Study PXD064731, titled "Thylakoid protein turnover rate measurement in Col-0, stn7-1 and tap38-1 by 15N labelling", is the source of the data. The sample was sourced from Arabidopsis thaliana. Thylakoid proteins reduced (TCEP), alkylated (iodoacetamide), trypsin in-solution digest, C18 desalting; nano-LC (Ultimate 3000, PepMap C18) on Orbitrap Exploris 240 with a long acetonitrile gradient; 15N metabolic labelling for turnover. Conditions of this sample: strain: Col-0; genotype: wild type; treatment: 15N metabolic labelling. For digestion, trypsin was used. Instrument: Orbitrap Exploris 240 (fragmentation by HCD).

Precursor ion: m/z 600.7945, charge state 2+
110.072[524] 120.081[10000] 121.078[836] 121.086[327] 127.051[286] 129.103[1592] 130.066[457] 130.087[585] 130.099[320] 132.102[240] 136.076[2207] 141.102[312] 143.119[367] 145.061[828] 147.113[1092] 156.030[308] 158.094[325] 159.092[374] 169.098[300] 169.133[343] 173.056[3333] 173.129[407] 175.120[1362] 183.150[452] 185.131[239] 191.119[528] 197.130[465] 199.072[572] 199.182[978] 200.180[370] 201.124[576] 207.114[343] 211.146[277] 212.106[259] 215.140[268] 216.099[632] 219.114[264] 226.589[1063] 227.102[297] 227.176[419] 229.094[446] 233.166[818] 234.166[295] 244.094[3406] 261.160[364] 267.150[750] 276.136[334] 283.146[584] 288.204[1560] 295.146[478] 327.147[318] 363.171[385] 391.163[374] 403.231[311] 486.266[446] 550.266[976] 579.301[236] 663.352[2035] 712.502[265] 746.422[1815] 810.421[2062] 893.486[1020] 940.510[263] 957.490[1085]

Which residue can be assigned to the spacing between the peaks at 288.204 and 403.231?
A residue mass of 115.027, that of aspartate (D), matches the observed gap of 115.027.

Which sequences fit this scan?
DGAFFLM(+15.99)DLR
Reliability: 99%

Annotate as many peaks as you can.
120.081 is F immonium, 121.086 is F immonium isotope, 145.061 is a2, 158.094 is y1-NH3, 173.056 is b2, 175.120 is y1, 191.119 is internal AF-CO, 216.099 is a3, 219.114 is internal AF, 233.166 is internal FL-CO, 244.094 is b3, 261.160 is internal FL, 267.150 is internal FF-CO, 276.136 is internal GAF, 288.204 is y2, 295.146 is internal FF, 363.171 is a4, 391.163 is b4, 403.231 is y3, 486.266 is y4-CH4SO, 550.266 is y4, 663.352 is y5, 746.422 is y6-CH4SO, 810.421 is y6, 893.486 is y7-CH4SO, 957.490 is y7

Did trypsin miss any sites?
No missed sites.

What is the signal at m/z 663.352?
m/z 663.352 = y5; the last 5 residues (LMDLR), charge 1+.